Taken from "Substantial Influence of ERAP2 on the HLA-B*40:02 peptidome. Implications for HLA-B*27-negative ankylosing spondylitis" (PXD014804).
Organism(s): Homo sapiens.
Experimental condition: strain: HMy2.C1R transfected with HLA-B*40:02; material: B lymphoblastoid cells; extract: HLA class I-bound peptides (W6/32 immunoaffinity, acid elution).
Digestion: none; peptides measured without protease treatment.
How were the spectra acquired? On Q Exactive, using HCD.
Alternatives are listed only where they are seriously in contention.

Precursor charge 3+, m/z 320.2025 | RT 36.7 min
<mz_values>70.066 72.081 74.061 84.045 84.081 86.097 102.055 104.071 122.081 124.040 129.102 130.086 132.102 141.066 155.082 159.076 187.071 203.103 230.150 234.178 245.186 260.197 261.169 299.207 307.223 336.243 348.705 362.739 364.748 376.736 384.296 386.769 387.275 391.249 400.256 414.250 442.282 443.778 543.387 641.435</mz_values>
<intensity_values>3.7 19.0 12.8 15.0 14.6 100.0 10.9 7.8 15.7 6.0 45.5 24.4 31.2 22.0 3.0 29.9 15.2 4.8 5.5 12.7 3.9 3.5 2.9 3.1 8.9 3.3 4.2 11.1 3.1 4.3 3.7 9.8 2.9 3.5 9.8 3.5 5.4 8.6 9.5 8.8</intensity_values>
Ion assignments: {"132.102": "y1", "245.186": "y2", "543.387": "y5", "336.243": "y6(2+)", "386.769": "y7(2+)", "187.071": "b2", "414.250": "b8(2+)", "442.282": "y8-18(2+)", "348.705": "b7-18(2+)", "159.076": "a2", "230.150": "int TK", "299.207": "int AKV", "72.081": "Imm-V", "74.061": "Imm-T", "84.045": "Imm-E-18", "84.081": "Imm-K-17", "86.097": "Imm-L/I", "102.055": "Imm-E"}
Suggested sequence: GETKAKVLL (99%)
Mods: none
Elemental formula: C43H79N11O13
Theoretical neutral mass: 957.5859 Da
Share of listed intensity explained: 58%
Backbone bonds with an ion: 5 of 8
Protein match: C-1-tetrahydrofolate synthase, cytoplasmic (MTHFD1, P11586)
Protein positions: 349-357
Organism: Homo sapiens
Observed mass: 957.586 Da